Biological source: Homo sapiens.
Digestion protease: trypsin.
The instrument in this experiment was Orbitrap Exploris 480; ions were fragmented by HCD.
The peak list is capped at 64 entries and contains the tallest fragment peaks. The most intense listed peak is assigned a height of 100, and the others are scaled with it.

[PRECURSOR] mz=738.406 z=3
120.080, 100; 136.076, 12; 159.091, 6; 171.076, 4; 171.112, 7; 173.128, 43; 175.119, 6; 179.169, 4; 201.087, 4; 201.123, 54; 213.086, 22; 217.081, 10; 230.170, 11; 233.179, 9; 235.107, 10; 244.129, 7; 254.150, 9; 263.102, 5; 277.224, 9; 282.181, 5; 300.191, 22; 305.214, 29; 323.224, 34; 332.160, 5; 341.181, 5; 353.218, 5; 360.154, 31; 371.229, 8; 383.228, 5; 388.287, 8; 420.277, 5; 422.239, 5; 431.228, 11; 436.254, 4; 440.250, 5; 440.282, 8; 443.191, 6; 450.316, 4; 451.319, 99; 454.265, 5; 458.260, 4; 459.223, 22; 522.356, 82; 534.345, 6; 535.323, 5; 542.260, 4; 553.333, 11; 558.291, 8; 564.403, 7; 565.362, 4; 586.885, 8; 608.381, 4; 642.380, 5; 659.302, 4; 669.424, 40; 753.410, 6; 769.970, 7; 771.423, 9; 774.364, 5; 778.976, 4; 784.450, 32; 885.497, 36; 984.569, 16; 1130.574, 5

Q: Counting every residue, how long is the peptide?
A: Length: 18 residues.

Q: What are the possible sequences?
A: SLVASLAEPDFVVTDFAK[+304.2071]
Chance of being right: 99%

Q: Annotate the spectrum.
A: 120.080 is imm F, 451.319 is y1, 522.356 is y2, 201.123 is b2, 173.128 is a2, 669.424 is y3, 885.497 is y5, 784.450 is y4, 360.154 is internal-PDF, 305.214 is tag ion, 213.086 is internal-PD, 459.223 is internal-PDFV, 300.191 is b3, 984.569 is y6, 553.333 is b6-H2O, 235.107 is internal-DF-CO, 217.081 is internal-TD, 771.423 is b8, 558.291 is internal-PDFVV, 371.229 is b4, 171.112 is internal-VA, 753.410 is b8-H2O, 642.380 is b7, 353.218 is b4-H2O, 263.102 is internal-DF, 282.181 is b3-H2O, 1130.574 is b11, 440.250 is b5-H2O, 458.260 is b5, 201.087 is internal-AE

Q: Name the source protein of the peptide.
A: Ubiquitin-like modifier-activating enzyme 1 (UBA1, P22314), residues 305 to 322.

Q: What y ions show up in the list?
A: y1, y2, y3, y4, y5 and y6.

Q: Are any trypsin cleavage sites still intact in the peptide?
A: Missed cleavages: none.

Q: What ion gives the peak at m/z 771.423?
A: Assignment for m/z 771.423: b8, i.e. the first 8 residues (SLVASLAE), charge 1+.